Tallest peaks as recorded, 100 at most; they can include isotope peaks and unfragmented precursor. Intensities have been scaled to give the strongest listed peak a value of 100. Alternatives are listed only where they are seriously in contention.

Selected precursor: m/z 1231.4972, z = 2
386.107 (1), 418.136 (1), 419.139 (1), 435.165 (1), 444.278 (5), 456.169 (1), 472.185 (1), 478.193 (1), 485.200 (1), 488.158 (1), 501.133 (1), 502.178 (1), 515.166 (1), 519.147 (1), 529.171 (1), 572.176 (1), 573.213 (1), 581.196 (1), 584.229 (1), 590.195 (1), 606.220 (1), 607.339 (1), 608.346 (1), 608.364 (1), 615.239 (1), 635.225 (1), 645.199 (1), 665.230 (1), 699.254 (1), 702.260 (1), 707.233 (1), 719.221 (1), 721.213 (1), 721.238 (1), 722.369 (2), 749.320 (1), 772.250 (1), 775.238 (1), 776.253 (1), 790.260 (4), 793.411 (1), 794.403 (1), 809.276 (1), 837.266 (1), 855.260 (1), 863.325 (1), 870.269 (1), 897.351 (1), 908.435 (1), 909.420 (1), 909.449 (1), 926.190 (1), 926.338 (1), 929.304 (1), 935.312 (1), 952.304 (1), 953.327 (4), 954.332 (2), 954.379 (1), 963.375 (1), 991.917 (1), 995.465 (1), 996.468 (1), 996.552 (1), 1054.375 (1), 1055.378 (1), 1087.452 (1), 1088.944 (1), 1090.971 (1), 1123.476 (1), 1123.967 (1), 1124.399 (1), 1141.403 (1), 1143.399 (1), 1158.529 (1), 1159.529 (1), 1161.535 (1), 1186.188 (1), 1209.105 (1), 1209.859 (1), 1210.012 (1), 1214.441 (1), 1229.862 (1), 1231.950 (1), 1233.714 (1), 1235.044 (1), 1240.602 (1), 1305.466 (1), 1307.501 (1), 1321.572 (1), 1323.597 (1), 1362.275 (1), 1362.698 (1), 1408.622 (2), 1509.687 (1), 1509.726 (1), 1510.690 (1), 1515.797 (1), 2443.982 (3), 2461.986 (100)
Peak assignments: y4 444.28; y5 607.34; y6 722.37; y7 793.41; y8 908.44; y9 995.47; y10 1158.53; y11 1321.57; y12 1408.62; y13 1509.69; y19(2+) 1087.45; b4 418.14; b7 719.22; b8 790.26; b9 953.33; b10 1054.38; b11 1141.40; b6-H2O 572.18; b8-H2O 772.25; b9-H2O 935.31; prec 2461.99; b4 13C 419.14; y5 13C 608.35; b9 13C 954.33; b10 13C 1055.38; y10 13C 1159.53; y13 13C 1510.69
Putative peptide: GC(+57.02)AEGDEAYTSYYSDADYPVTK
Estimated probability: 90%
PTMs: carbamidomethylation on C2; Formula: C106H148N24O42S; Error: -4.3 ppm; Share of listed intensity explained: 81%; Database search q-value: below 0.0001; From protein: Zona pellucida sperm-binding protein 4 (LOC109094050, A0A9Q9W7B3); Measured neutral mass: 2460.980 Da

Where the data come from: Peptides were generated by digestion with trypsin. Data acquired on timsTOF Pro.